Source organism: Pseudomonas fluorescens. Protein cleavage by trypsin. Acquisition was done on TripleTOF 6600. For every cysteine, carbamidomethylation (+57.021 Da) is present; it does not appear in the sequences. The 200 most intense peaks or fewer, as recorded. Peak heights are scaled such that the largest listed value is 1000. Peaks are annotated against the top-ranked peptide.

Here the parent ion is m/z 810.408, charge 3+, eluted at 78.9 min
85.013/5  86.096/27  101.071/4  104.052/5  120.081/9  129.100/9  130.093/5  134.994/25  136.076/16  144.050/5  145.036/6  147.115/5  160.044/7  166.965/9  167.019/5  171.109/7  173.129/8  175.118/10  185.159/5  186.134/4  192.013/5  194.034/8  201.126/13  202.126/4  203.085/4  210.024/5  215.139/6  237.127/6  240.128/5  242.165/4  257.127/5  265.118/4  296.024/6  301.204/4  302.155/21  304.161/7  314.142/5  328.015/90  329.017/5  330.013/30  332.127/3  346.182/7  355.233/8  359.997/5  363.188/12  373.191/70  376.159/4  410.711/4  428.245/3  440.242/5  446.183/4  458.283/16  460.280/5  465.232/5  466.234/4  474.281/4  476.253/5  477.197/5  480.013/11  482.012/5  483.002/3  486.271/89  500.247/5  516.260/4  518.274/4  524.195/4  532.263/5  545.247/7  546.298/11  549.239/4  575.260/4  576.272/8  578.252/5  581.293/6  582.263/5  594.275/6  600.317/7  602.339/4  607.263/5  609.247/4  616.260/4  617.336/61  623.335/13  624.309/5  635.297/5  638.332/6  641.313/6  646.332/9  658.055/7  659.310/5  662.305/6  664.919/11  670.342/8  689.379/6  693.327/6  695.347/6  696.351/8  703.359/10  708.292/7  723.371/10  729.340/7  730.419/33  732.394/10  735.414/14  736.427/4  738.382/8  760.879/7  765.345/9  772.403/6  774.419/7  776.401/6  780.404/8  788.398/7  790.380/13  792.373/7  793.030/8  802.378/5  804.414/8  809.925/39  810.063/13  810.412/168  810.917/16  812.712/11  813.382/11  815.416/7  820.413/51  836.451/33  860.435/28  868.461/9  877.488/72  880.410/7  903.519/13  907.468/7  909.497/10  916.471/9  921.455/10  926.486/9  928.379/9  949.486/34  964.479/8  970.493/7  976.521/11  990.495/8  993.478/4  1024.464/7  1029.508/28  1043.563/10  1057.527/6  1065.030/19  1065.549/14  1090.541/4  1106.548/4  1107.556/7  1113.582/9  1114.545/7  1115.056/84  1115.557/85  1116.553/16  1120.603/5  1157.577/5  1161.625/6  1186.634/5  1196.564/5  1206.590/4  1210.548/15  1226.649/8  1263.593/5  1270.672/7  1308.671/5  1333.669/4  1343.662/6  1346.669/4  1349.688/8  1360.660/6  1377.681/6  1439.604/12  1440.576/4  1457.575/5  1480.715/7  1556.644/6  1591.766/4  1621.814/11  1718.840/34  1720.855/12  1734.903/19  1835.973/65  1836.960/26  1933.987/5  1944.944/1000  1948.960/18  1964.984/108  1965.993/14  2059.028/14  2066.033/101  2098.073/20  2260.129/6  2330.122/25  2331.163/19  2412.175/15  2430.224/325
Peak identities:
- y1, 147.115
- y3, 363.188
- y5, 623.335
- y8, 836.451
- y14++, 760.879
- y15, 1621.814
- y16, 1734.903
- y17, 1835.973
- y18, 1964.984
- y19, 2066.033
- y20++, 1115.056
- y21, 2330.122
- b2, 201.126
- b4, 465.232
- b5, 594.275
- b9, 1024.464
- b13, 1480.715
- y1-H2O, 129.100
- y20-NH3++, 1106.548
- b3-H2O, 346.182
- b5-H2O, 576.272
- b14-H2O++, 788.398
- a2, 173.129
- precursor-H2O+++, 804.414
- precursor+++, 810.412
- immonium L/I, 86.096
- immonium F, 120.081
- immonium Y, 136.076
- y20++ M+1, 1115.557
- y18 M+1, 1965.993
Best match: VTYTETLTDDRANLGGVFISEK
Confidence: highly likely, 90%
Could also be: none
Chemical formula: C106H169N27O38
Explained intensity: 22%
Cleavages seen: 14 of 21
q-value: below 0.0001
Protein match: Lipopolysaccharide export system permease protein LptF (PFLU_1056, C3K6G6)
Residues: 158-179
Precursor neutral mass: 2428.202 Da